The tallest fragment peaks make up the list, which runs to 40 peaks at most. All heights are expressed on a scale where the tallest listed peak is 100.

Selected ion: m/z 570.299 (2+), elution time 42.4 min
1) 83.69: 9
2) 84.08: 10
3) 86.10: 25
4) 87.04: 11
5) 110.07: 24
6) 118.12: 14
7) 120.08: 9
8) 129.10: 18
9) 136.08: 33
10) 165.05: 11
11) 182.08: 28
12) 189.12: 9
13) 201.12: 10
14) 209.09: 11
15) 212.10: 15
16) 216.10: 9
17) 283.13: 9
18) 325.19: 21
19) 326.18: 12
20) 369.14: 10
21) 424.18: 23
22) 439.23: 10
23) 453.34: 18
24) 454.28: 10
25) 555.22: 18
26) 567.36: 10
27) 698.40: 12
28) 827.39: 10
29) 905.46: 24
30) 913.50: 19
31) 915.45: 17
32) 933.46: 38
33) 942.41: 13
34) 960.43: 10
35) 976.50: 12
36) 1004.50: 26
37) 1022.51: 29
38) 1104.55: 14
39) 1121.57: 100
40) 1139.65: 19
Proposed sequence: EPSQMLKHAV [0.99]
PTMs: none
Elemental formula: C49H82N14O15S
Calculated monoisotopic mass: 1138.5805 Da
Protein: Catenin beta-1 (CTNNB1, P35222)
Location: 127-136
Taxon: Homo sapiens
Measured neutral mass: 1138.583 Da
Residues whose order the peaks leave open: E1-P2, S3-Q4
Fragment ions: b8-H2O at 933.46, b9 at 1022.51, b9-H2O at 1004.50, imm(L/I) at 86.10, imm(H) at 110.07, b4-H2O at 424.18, y8 at 913.50, b5-H2O at 555.22, y3 at 326.18, y6 at 698.40, b2-H2O at 209.09, imm(K-NH3) at 84.08, y5 at 567.36, y4 at 454.28, y2 at 189.12

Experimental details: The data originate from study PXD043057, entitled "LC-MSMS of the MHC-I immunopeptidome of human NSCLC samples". This sample is of Homo sapiens origin. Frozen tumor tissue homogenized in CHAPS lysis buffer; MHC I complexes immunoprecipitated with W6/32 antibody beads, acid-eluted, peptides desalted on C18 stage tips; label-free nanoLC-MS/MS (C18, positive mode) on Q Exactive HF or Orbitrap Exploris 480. Conditions of this sample: material: lung tumor tissue; clinical group: non-small cell lung carcinoma; extract: MHC class I immunoprecipitation (W6/32), eluted peptides. Enzyme: none (no digestion step).